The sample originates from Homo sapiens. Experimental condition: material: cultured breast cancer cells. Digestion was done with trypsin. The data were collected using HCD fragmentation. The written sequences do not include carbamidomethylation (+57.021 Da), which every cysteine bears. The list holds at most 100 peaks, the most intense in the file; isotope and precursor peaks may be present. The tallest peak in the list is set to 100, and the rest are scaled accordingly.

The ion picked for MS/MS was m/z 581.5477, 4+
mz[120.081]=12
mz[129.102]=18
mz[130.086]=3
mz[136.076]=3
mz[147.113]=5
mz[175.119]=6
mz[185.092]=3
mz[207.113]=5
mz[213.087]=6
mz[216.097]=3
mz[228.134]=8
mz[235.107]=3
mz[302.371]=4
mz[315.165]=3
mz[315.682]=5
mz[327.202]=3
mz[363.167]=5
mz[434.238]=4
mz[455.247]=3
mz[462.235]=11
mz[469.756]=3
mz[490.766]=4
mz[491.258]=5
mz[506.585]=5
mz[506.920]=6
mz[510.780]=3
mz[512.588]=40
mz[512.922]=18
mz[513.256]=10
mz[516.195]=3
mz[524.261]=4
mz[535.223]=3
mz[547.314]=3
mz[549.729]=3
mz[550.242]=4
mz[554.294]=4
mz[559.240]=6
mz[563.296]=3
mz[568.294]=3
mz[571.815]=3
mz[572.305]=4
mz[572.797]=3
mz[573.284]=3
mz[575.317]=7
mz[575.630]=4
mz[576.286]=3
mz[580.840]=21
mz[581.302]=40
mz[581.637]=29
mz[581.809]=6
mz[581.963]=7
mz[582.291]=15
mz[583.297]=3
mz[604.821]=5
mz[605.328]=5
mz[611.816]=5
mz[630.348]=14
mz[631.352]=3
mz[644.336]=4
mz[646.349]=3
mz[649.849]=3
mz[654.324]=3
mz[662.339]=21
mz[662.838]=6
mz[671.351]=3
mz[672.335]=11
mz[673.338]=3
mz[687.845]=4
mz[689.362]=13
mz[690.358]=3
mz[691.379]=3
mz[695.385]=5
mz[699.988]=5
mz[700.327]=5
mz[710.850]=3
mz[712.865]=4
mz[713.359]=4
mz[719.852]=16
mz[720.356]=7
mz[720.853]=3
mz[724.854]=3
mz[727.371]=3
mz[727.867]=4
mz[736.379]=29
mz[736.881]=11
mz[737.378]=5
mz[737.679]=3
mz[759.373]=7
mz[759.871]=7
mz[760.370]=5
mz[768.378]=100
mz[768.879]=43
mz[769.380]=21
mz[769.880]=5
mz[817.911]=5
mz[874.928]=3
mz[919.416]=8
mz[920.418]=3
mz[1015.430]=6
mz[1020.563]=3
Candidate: FSGAVLNVPDTSDNSKKQM[+15.9949]LR (0.99)
Calculated mass: 2322.1638 Da; Explained intensity: 59%; Bonds covered: 13 of 20; Protein match: Serine/threonine-protein kinase MRCK beta (CDC42BPB, Q9Y5S2); Taxon: Homo sapiens; Observed mass: 2322.162 Da; Stretches of unproven order: F1-S2, G3-A4, N14-K17, Q18-L20
Annotation: 175.12 y1, 563.30 y4, 1020.56 y8, 510.78 y8 2+, 568.29 y9 2+, 611.82 y10 2+, 662.34 y11 2+, 719.85 y12 2+, 768.38 y13 2+, 512.59 y13 3+, 817.91 y14 2+, 874.93 y15 2+, 235.11 b2, 363.17 b4, 462.24 b5, 575.32 b6, 689.36 b7, 710.85 y12-H2O 2+, 736.38 y13-CH4SO 2+, 759.37 y13-H2O 2+, 671.35 b7-H2O, 672.34 b7-NH3, 207.11 a2, 434.24 a5, 185.09 int. PD-CO, 213.09 int. PD, 216.10 int. SGA, 228.13 int. LN, 315.17 int. SGAV, 327.20 int. VLN, 516.20 int. PDTSD, 120.08 Imm-F, 512.92 y13 3+ M+1, 513.26 y13 3+ M+2, 662.84 y11 2+ M+1, 673.34 b7-NH3 M+1, 720.36 y12 2+ M+1, 720.85 y12 2+ M+2, 736.88 y13-CH4SO 2+ M+1, 737.38 y13-CH4SO 2+ M+2, 759.87 y13-H2O 2+ M+1, 760.37 y13-H2O 2+ M+2, 768.88 y13 2+ M+1, 769.38 y13 2+ M+2, 769.88 y13 2+ M+3